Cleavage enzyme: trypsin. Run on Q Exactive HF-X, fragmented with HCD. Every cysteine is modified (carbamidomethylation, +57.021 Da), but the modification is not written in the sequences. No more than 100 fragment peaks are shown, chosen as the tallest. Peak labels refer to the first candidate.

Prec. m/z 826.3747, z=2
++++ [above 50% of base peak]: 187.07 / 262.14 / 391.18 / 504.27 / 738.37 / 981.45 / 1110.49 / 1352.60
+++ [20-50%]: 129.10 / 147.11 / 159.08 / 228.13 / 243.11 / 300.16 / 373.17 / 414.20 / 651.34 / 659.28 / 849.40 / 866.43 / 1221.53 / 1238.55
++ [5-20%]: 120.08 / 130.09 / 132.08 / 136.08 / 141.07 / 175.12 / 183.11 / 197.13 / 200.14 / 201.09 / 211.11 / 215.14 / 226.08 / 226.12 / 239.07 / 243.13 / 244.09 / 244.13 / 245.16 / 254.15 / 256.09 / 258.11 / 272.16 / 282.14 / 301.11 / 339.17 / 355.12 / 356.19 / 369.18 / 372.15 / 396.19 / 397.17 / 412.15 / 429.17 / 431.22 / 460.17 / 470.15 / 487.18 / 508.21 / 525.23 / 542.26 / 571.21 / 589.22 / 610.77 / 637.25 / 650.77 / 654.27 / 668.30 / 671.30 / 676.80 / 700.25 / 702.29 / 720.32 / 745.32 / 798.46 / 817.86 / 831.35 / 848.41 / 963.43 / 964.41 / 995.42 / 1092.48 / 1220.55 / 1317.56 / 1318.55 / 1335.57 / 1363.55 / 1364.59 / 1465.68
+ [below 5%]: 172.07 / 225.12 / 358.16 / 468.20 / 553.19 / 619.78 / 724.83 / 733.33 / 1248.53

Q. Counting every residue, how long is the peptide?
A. Residue count: 14.

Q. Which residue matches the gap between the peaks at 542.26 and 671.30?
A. The two peaks differ by 129.04; this matches glutamate (E), residue mass 129.04.

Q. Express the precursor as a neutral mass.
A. 1650.735 Da, which is the difference m/z − 1.00728 multiplied by 2.

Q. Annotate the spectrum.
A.
mz,ion
147.11,y1 +K
262.14,y2 +D
391.18,y3 +E
504.27,y4 +L
651.34,y5 +F
738.37,y6 +S
866.43,y7 +Q
981.45,y8 +D
1110.49,y9 +E
1238.55,y10 +Q
619.78,y10^2
1352.60,y11 +N
676.80,y11^2
1465.68,y12 +I
187.07,b2 +GE
300.16,b3 +I
414.20,b4 +N
542.26,b5 +Q
671.30,b6 +E
129.10,y1-H2O
130.09,y1-NH3
244.13,y2-H2O
373.17,y3-H2O
848.41,y7-H2O
849.40,y7-NH3
1092.48,y9-H2O
1220.55,y10-H2O
1221.53,y10-NH3
610.77,y10-H2O^2
1335.57,y11-NH3
724.83,y12-NH3^2
282.14,b3-H2O
396.19,b4-H2O
397.17,b4-NH3
525.23,b5-NH3
654.27,b6-NH3
159.08,a2
272.16,a3
817.86,prec-NH3^2
200.14,IN-CO internal
215.14,EI-CO internal
225.12,EI-H2O internal
228.13,IN internal
243.11,NQ internal
243.13,EI internal
244.09,DQ internal
258.11,QE internal
356.19,INQ internal
358.16,LED internal
372.15,NQE internal
487.18,NQED internal
120.08,imm(F)

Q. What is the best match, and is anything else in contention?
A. GEINQEDQSFLEDK
ID confidence: 99%

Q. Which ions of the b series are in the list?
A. b2, b3, b4, b5 and b6.